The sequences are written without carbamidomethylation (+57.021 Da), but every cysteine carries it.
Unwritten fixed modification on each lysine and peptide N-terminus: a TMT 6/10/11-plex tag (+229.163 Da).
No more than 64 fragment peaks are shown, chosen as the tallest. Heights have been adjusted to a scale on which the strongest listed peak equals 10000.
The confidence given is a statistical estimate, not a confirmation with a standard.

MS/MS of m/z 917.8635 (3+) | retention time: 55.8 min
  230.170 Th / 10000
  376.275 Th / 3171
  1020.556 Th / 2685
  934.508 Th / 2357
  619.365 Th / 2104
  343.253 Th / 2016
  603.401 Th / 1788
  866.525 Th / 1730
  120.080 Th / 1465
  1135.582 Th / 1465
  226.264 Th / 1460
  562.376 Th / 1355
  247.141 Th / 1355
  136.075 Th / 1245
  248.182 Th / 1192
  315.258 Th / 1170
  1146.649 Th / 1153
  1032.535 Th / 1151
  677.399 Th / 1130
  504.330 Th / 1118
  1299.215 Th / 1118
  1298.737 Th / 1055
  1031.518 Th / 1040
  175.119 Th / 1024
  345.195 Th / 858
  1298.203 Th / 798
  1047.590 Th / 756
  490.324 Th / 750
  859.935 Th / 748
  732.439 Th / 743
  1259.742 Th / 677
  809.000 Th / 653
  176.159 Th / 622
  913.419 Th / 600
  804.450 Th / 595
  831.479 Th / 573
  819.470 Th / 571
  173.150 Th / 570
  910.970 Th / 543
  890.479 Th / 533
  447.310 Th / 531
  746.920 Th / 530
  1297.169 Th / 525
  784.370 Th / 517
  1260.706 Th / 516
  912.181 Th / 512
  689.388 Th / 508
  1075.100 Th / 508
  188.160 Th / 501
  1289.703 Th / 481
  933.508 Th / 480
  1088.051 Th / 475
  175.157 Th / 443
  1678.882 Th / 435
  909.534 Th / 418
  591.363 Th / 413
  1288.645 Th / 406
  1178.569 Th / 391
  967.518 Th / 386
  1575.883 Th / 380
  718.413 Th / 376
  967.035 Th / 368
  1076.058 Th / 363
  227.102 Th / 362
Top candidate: LFEISDIVIKDSNTDVGAK
Posterior probability: 0.99
PTMs: only the fixed ones | Elemental formula: C115[13C]12H210N25[15N]3O38 | Monoisotopic mass: 2750.5674 Da | Error: +0.4 ppm | Intensity explained: 60% | Bond coverage: 16 of 18 | Protein match: Phenylalanine--tRNA ligase beta subunit (FARSB, Q9NSD9) | Position in protein: 474-492 | Organism: Homo sapiens | Neutral mass: 2750.569 Da
Interpreted peaks: 120.080 imm F; 230.170 tag ion; 315.258 a1; 343.253 b1; 376.275 y1; 447.310 y2; 490.324 b2; 504.330 y3; 591.363 a3; 603.401 y4; 619.365 b3; 732.439 b4; 746.920 y10 2+; 809.000 b10 2+; 819.470 b5; 866.525 b11 2+; 909.534 y13 2+; 912.181 prec-NH3 3+; 933.508 y7; 934.508 b6; 967.035 y14 2+; 1020.556 y8; 1047.590 b7; 1075.100 b15 2+; 1135.582 y9; 1146.649 b8; 1259.742 b9

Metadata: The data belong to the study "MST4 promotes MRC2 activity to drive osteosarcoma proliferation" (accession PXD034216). The specimen is from Homo sapiens. Conditions of this sample: strain: SaOS-2; material: osteosarcoma cells; tmt mix: MST4 overexpression and empty vector control, three replicates each. Proteins were digested with trypsin. Note that the data were acquired on Orbitrap Fusion with HCD fragmentation.